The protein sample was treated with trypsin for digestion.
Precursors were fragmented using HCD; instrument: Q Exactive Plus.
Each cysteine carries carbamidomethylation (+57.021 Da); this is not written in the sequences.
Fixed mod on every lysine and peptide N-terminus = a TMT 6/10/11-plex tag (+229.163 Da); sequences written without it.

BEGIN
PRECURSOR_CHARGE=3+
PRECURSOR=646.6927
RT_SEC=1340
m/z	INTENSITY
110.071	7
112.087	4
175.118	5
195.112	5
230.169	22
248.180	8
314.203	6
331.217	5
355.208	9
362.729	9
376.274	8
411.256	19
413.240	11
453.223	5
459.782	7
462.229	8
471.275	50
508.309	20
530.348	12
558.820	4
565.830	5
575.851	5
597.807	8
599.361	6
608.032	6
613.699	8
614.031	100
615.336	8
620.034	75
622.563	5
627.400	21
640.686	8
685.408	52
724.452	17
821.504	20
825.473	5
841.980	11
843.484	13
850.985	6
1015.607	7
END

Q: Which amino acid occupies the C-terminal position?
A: Lysine, K.

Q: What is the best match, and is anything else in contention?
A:
#1 TGT[+79.9663]PTRPPPPPPGK - 0.98

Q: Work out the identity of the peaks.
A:
112.09,Imm-R-NH3
195.11,int. PP
230.17,intact tag
314.20,y4++
331.22,b1
355.21,int. PTR
362.73,y5++
376.27,y1
411.26,y6++
413.24,b6-H3PO4++
453.22,b6-H2O++
459.78,y7++
462.23,b6++
471.28,b3-H3PO4
508.31,y8++
530.35,y3
558.82,b9-H3PO4++
614.03,precursor-H3PO4+++
627.40,y4
640.69,precursor-H2O+++
685.41,y11++
724.45,y5
821.50,y6
825.47,b6-H3PO4
1015.61,y8